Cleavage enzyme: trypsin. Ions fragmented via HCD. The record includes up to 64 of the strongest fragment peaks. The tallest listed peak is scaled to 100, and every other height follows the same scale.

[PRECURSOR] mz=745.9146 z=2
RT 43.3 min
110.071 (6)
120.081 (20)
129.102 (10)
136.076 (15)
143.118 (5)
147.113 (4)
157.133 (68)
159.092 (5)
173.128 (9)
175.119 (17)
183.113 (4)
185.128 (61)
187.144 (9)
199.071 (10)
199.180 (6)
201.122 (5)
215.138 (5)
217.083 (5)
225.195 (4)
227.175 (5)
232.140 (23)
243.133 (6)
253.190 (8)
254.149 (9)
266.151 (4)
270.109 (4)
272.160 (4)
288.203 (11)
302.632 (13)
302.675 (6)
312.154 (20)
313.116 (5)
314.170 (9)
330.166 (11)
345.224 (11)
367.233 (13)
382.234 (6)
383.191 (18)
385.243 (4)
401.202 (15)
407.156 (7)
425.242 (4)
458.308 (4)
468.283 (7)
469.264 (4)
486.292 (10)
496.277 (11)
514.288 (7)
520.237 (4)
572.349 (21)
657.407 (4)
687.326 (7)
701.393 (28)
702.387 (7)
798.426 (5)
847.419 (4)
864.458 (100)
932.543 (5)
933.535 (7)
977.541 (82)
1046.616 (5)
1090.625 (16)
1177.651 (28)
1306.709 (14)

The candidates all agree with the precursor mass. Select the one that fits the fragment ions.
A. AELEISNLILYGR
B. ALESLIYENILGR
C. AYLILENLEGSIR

Answer B: ALESLIYENILGR.

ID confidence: secure
Marked peaks:
864.458	y7
977.541	y8
157.133	a2
185.128	b2
701.393	y6
1177.651	y10
232.140	y2
572.349	y5
312.154	int LES-H2O
383.191	b4-H2O
175.119	y1
1090.625	y9
401.202	b4
136.076	immonium Y
1306.709	y11
330.166	int LES
496.277	b5-H2O
345.224	y3
486.292	a5
199.071	int ES-H2O
314.170	b3
173.128	int SL-CO
514.288	b5
407.156	int YEN
243.133	int LE
199.180	int LI-CO
201.122	int SL
215.138	int LE-CO
217.083	int ES
227.175	int LI
458.308	y4
183.113	int SL-H2O
520.237	int IYEN